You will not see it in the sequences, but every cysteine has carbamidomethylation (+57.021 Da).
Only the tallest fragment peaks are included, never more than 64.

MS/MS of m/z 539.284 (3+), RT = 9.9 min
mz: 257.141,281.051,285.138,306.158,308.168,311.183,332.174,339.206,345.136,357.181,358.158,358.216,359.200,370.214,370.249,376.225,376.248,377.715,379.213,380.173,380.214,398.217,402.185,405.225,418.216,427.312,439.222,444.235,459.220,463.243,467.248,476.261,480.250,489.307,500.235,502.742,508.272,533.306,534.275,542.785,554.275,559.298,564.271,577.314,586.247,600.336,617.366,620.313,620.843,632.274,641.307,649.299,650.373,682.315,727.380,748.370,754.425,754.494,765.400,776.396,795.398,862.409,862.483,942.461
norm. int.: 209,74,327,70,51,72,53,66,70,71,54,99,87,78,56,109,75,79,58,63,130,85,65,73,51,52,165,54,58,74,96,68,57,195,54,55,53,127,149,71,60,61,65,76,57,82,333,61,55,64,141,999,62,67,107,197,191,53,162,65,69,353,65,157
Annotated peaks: 376.225 -> y3, 489.307 -> y4, 617.366 -> y5, 754.425 -> y6, 377.715 -> y6++, 405.225 -> b3, 534.275 -> b4, 649.299 -> b5, 748.370 -> b6, 862.409 -> b7, 500.235 -> b8++, 564.271 -> b9++, 358.216 -> y3-H2O, 359.200 -> y3-NH3, 600.336 -> y5-NH3, 632.274 -> b5-NH3, 370.214 -> int QLQ, 379.213 -> int HQL, 380.173 -> int NHQ
Likeliest peptide: RTFEDVNHQLQTK (prob. 0.99)
Formula: C69H110N22O23
Monoisotopic mass: 1614.8114 Da
Matched intensity: 46%
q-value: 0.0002
Observed mass: 1614.830 Da
Probably mixed in: HFIQDYEK, 2+, precursor 540.27. Ions: 285.138 -> b2, 439.222 -> y3, 641.307 -> b5, 795.398 -> y6, 942.461 -> y7

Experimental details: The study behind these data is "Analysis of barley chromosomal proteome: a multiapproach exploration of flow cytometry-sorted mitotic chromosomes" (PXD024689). Sample from Hordeum vulgare. The sample: strain: Morex. Digestion: trypsin. These spectra were measured on maXis.